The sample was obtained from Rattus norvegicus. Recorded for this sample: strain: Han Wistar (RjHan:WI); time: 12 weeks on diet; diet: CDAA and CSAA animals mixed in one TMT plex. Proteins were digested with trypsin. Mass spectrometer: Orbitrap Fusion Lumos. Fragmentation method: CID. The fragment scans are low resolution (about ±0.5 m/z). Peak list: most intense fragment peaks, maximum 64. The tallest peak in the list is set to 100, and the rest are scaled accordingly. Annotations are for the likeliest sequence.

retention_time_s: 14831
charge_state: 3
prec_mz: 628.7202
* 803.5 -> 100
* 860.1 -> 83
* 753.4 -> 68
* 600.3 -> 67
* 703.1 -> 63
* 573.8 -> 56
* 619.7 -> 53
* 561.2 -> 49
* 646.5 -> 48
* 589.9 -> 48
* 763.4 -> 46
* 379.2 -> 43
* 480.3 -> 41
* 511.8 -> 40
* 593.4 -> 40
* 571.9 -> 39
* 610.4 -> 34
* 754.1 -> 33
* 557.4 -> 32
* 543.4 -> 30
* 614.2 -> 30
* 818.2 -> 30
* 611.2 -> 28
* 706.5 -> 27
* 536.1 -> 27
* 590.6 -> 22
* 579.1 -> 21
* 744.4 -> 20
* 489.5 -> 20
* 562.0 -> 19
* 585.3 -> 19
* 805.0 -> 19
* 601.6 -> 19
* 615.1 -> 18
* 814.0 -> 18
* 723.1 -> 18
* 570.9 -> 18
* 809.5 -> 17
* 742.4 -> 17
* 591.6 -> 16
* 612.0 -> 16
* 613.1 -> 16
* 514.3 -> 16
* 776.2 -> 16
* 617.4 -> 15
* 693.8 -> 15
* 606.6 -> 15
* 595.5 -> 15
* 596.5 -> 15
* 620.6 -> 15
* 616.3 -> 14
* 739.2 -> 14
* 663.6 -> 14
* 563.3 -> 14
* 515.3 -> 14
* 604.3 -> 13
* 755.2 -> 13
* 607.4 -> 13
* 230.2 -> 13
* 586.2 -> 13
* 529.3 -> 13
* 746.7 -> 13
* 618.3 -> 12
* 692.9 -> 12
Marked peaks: 379.2 -> y(3) | 480.3 -> y(4) | 511.8 -> b(8)^2 | 543.4 -> b(3) | 561.2 -> b(9)^2 | 589.9 -> b(10)^2 | 593.4 -> y(5) | 646.5 -> b(11)^2 | 703.1 -> b(12)^2 | 706.5 -> y(6) | 753.4 -> b(13)^2 | 763.4 -> y(7) | 818.2 -> b(14)-H2O^2
Peptide call: [TMT6plex]-SLLPPTALVGLITFGR
Confidence: strong
Competing matches: none found
Modified residues: a TMT 6/10/11-plex tag on the N-terminus; Molecular formula: C86[13C]4H151N20[15N]O22; Error: -3.1 ppm; Backbone bonds with an ion: 7 of 15; Source protein: Protein transport protein SEC23 (Sec23a, F7F6X6); Location: 156-171; Taxon: Rattus norvegicus; Measured neutral mass: 1883.139 Da; Stretches of unproven order: S1-L3, P4-L8, F14-R16